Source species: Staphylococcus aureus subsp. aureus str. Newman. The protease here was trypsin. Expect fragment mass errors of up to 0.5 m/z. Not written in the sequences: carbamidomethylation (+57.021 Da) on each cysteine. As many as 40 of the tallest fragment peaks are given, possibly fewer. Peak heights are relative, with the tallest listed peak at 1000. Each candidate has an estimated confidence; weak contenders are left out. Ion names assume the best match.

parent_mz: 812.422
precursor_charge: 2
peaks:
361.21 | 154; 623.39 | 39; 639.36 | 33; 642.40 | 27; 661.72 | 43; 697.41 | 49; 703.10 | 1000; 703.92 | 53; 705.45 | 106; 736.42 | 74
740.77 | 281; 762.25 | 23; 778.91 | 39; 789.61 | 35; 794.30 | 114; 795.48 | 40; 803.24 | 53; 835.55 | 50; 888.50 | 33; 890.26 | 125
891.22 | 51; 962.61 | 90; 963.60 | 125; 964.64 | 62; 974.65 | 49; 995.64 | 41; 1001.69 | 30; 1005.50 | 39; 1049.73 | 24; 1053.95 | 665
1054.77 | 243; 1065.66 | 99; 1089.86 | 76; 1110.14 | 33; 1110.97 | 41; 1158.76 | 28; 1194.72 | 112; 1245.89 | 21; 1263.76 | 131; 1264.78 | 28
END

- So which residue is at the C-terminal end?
  Arginine [R].

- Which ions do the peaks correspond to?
  361.21 y2 +WR; 623.39 y4 +FD; 736.42 y5 +I; 835.55 y6 +V; 1065.66 y8 +TE; 1194.72 y9 +E; 705.45 y11²⁺ +SK; 789.61 b7; 888.50 b8 +V; 1001.69 b9 +I; 1263.76 b11 +FD; 642.40 b6-H2O; 1264.78 b11 isotope

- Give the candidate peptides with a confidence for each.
  TLSKETEVIFDWR
Reliability: 99%

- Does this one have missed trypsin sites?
  It contains 1, located after K4.

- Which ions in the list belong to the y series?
  y2, y4, y5, y6, y8, y9 and y11.

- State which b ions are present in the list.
  b7, b8, b9 and b11.